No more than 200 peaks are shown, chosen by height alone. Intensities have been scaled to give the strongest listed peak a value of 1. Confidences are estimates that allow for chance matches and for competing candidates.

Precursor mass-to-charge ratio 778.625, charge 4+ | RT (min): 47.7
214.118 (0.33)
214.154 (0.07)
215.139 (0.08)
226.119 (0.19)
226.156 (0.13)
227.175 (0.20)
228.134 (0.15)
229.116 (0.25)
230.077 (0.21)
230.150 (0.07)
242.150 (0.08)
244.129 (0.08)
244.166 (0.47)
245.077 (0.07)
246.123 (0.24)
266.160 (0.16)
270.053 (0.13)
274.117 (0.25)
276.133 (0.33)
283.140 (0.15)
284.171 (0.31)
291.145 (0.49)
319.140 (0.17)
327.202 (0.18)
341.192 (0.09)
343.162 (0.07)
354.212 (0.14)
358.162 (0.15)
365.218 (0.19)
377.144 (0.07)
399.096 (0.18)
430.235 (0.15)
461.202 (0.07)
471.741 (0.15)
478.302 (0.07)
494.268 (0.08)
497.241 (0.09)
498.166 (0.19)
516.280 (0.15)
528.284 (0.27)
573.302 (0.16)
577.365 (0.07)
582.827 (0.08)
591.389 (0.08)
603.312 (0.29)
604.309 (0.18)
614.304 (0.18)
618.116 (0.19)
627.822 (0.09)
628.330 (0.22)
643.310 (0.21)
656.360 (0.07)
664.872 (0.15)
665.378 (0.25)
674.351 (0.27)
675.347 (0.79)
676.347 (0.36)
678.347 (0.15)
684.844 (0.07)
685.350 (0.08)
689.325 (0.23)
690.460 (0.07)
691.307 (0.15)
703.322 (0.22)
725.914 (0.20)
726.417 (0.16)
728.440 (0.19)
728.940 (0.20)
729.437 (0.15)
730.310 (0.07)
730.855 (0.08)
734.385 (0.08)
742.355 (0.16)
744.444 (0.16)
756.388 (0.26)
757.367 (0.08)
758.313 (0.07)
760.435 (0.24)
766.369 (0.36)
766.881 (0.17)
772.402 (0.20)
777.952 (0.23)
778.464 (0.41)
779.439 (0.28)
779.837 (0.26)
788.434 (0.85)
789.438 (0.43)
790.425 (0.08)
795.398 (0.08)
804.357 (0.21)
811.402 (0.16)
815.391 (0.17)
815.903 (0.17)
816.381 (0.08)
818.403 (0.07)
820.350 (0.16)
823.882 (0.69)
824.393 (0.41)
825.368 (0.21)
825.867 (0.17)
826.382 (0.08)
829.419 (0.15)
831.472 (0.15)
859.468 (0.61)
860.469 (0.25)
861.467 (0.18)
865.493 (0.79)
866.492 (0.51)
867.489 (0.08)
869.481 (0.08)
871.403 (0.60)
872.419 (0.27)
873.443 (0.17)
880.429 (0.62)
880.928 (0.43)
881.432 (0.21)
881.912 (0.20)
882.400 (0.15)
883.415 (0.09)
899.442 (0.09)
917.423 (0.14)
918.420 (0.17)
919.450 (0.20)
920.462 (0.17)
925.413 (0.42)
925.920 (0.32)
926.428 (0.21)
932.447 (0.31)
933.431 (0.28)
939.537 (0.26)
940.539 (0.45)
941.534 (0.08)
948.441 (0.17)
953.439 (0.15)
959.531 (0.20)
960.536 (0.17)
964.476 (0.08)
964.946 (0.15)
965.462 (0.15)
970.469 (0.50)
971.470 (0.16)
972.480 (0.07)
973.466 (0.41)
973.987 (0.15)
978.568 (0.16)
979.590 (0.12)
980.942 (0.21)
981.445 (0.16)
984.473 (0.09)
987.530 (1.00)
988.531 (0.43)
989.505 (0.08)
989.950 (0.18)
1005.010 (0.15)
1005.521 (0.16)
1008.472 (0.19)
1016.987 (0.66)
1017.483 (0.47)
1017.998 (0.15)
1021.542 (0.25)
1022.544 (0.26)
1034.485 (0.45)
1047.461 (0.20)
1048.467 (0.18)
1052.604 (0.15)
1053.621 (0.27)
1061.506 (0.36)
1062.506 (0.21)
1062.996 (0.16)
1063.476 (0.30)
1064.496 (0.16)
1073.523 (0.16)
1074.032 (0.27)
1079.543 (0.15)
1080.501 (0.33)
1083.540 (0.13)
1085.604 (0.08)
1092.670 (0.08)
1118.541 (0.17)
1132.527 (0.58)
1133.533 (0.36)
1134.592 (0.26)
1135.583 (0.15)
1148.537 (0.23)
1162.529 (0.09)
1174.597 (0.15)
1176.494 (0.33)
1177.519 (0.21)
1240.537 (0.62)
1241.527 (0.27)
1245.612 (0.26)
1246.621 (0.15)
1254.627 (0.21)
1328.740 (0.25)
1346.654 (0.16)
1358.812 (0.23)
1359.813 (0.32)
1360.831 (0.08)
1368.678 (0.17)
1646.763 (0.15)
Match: RIEEFLAQFQSLDETKEEEDASGSQPK
Chance of being right: 0.99
Mods: none
Elemental formula: C133H207N35O51
Theoretical neutral mass: 3110.4680 Da
Share of listed intensity explained: 26%
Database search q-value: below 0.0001
From protein: Origin recognition complex subunit 3 (ORC3, Q9UBD5)
Species: Homo sapiens
Order not fixed by the main ion series: R1-E4, D13-E14, T15-K16, E19-D20, G23-Q25, P26-K27
Matched peaks: y2-H2O (226.16) | y2 (244.17) | y3-H2O (354.21) | int LDE (358.16) | b7(2+) (430.24) | b8(2+) (494.27) | y5 (516.28) | b4 (528.28) | y6 (603.31) | y7 (674.35) | b5 (675.35) | b5+i (676.35) | y13(2+) (703.32) | a6 (760.44) | b6 (788.43) | b6+i (789.44) | y15(2+) (825.37) | y15(2+)+i (825.87) | a7 (831.47) | b7 (859.47) | b7+i (860.47) | b7+2i (861.47) | y16(2+) (881.91) | y9 (918.42) | y17(2+) (925.41) | y17(2+)+i (925.92) | y17(2+)+2i (926.43) | a8 (959.53) | a8+i (960.54) | y18-NH3(2+) (980.94) | y18-NH3(2+)+i (981.45) | b8 (987.53) | b8+i (988.53) | y10 (1047.46) | y10+i (1048.47) | b9 (1134.59) | y21(2+) (1162.53) | y11 (1176.49) | b10-NH3 (1245.61) | b10-NH3+i (1246.62)

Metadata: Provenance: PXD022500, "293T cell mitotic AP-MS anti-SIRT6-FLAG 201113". The sample material stems from Homo sapiens. The sample: strain: HEK293T; material: cells; treatment: paclitaxel (mitotic arrest); time: mitosis; medium: DMEM with 10% fetal bovine serum; extract: anti-FLAG immunoprecipitation, in-gel digest. Protease for the digest: trypsin. Instrument: Q Exactive HF, HCD.